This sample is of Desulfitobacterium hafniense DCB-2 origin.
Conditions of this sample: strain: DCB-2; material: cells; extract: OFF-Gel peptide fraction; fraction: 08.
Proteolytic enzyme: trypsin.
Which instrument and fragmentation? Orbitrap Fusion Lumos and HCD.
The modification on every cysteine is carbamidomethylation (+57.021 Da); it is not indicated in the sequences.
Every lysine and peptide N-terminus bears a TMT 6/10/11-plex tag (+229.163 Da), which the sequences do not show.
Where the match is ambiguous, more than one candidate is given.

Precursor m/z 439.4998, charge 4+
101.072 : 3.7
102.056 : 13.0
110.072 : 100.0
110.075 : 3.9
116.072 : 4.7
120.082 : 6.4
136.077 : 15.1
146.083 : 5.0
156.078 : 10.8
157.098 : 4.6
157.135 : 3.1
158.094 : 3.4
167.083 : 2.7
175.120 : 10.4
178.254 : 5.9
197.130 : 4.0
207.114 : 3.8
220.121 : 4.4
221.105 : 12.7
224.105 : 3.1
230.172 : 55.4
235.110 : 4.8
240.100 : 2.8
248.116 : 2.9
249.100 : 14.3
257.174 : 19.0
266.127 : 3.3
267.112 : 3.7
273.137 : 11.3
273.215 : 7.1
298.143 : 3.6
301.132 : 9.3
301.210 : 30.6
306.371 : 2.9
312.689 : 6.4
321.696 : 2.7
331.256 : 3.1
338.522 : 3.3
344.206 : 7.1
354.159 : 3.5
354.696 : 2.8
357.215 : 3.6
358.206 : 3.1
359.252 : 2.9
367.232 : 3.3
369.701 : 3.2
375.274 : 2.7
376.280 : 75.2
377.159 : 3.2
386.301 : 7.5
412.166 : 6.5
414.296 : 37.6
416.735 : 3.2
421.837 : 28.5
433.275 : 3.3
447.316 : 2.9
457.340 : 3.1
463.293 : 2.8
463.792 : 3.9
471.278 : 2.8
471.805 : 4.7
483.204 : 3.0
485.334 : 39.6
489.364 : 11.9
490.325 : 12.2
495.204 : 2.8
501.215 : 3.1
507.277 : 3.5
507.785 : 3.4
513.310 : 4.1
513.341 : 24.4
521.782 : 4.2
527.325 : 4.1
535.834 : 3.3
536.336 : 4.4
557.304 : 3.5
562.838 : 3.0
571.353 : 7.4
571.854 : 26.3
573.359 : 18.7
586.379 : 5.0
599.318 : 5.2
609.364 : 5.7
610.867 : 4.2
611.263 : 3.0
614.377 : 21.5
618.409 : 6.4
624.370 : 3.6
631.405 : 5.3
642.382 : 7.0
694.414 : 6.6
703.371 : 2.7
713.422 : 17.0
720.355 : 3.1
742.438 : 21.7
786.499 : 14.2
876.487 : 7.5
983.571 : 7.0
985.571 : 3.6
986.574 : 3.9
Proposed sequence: ALAEQHYAEHK - almost certain
Monoisotopic mass: 1753.9517 Da
Precursor error: +10.5 ppm
Matched intensity: 62%
Backbone bonds with an ion: 10 of 10
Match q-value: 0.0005
Protein: Nucleoside diphosphate kinase (ndk, B8FZD1)
Protein positions: 43-53
Organism: Desulfitobacterium hafniense
Observed mass: 1753.970 Da
Annotated peaks: 101.07 is imm. Q, 102.06 is imm. E, 110.07 is imm. H, 136.08 is imm. Y, 207.11 is int(YA-28), 230.17 is intact tag, 235.11 is int(YA), 249.10 is int(EH-18), 257.17 is y2(2+), 266.13 is int(QH), 267.11 is int(EH), 273.14 is int(HY-28), 273.22 is a1, 301.13 is int(HY), 301.21 is b1, 312.69 is y3-18(2+), 321.70 is y3(2+), 338.52 is y6(3+), 357.22 is y4(2+), 359.25 is y1-17, 376.28 is y1, 386.30 is a2, 414.30 is b2, 457.34 is a3, 485.33 is b3, 501.22 is int(HYAE), 507.28 is y6(2+), 513.34 is y2, 521.78 is b7(2+), 557.30 is b8(2+), 586.38 is a4, 614.38 is b4, 624.37 is y3-18, 642.38 is y3, 713.42 is y4, 742.44 is b5, 876.49 is y5